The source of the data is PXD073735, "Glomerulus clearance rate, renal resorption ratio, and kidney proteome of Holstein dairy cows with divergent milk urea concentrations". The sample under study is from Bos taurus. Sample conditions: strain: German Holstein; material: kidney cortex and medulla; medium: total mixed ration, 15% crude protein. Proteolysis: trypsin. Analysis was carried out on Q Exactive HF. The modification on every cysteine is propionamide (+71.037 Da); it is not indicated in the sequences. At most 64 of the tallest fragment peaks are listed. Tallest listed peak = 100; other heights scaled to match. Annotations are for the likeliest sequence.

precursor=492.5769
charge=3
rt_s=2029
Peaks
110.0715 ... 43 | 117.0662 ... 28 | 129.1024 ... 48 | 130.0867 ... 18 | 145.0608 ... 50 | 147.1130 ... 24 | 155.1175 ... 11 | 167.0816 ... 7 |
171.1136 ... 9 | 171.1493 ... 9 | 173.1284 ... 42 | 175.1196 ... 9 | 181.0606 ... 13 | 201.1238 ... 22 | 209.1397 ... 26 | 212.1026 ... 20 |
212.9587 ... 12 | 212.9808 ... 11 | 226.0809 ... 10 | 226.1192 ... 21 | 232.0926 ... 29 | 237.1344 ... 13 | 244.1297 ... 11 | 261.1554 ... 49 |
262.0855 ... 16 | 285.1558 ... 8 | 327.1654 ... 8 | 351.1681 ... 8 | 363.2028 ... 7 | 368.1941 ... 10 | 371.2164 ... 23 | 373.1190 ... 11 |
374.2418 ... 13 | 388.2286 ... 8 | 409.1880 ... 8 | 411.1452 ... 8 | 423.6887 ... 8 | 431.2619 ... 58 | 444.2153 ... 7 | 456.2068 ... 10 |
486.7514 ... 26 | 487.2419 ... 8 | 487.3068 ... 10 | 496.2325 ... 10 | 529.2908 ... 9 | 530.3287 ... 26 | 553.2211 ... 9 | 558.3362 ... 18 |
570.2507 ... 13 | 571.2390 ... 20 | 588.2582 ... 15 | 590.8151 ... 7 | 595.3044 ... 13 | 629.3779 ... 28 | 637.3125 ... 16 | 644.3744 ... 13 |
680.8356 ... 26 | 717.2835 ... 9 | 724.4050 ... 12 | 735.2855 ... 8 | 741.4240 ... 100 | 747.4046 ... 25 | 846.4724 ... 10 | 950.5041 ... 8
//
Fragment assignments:
- y(1), 147.11
- y(2), 261.16
- y(3), 374.24
- y(4), 431.26
- y(5), 530.33
- y(6), 644.37
- y(7), 741.42
- y(7)++, 371.22
- b(2), 145.06
- b(3), 232.09
- b(6), 588.26
- y(1)-H2O, 129.10
- y(1)-NH3, 130.09
- y(2)-NH3, 244.13
- y(7)-NH3, 724.41
- b(4)-H2O, 327.17
- b(5)-H2O, 456.21
- b(6)-H2O, 570.25
- b(6)-NH3, 571.24
- b(7)-H2O, 717.28
- a(2), 117.07
- internal-GI, 171.11
- internal-SL-CO, 173.13
- internal-SL, 201.12
- internal-PN, 212.10
- internal-NM[+15.9949], 262.09
- internal-GIN, 285.16
- internal-PNVG, 368.19
What it could be:
* SGSLENM[+15.9949]PNVGINK (0.99)
Mods: oxidation on M7 | Precursor mass error: +0.2 ppm | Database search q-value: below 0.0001 | Protein's organism: Bos taurus | Observed mass: 1474.709 Da